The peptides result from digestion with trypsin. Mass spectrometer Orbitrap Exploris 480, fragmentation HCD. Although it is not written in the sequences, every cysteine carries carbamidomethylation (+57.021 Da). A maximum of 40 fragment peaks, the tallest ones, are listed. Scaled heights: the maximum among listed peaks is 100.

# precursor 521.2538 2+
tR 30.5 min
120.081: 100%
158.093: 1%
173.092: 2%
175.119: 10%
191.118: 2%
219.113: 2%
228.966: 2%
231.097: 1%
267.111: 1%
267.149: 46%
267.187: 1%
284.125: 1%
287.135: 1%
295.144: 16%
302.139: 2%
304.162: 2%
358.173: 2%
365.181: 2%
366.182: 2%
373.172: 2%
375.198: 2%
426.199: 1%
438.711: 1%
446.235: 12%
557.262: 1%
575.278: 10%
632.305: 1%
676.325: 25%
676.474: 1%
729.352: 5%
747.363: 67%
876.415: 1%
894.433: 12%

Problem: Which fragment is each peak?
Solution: 175.12: y1 +R | 304.16: y2 +E | 375.20: y3 +A | 446.24: y4 +A | 575.28: y5 +E | 676.33: y6 +T | 747.36: y7 +A | 894.43: y8 +F | 295.14: b2 +FF | 366.18: b3 +A | 158.09: y1-NH3 | 287.14: y2-NH3 | 358.17: y3-NH3 | 729.35: y7-H2O | 365.18: y7-H2O²⁺ | 876.42: y8-H2O | 438.71: y8-H2O²⁺ | 267.15: a2 | 173.09: internal-AT | 191.12: internal-FA-CO | 219.11: internal-FA | 231.10: internal-TE | 373.17: internal-ATEA | 120.08: Imm-F

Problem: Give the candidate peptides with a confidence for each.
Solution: FFATEAAER, near certain, 99%

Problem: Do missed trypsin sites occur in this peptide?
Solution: Missed cleavages: none.

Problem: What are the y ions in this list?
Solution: y1, y2, y3, y4, y5, y6, y7 and y8.